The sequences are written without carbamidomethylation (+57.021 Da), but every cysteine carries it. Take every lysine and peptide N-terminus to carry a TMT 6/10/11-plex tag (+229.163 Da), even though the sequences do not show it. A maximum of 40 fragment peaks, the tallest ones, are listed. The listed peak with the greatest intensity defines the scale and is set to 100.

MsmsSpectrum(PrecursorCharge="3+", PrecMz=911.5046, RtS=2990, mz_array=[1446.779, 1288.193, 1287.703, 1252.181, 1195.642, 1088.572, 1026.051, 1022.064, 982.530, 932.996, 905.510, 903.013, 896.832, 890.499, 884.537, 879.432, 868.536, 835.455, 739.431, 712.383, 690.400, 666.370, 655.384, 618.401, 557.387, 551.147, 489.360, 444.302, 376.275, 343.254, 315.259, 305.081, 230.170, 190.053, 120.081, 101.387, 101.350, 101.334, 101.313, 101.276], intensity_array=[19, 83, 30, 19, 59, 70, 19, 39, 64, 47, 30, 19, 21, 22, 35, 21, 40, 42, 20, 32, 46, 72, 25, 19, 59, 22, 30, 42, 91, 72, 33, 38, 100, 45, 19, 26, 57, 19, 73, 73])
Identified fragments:
  376.275 y_1
  690.400 y_4
  655.384 y_7^2+
  932.996 y_12^2+
  1088.572 y_15^2+
  1195.642 y_17^2+
  343.254 b_1
  444.302 b_2
  557.387 b_3
  868.536 b_6
  1022.064 b_14^2+
  315.259 a_1
  905.510 parent-H2O^3+
  120.081 immonium F
  230.170 cleaved tag
Proposed peptide: ITLPVDFVTADKFDENAK + a sodium ion in place of a proton (+21.982 Da) (site open) (confidence 0.40)
Precursor neutral mass: 2731.492 Da

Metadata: The sample derives from Rattus norvegicus. Proteins were cut into peptides with trypsin. Acquisition: HCD on Q Exactive HF.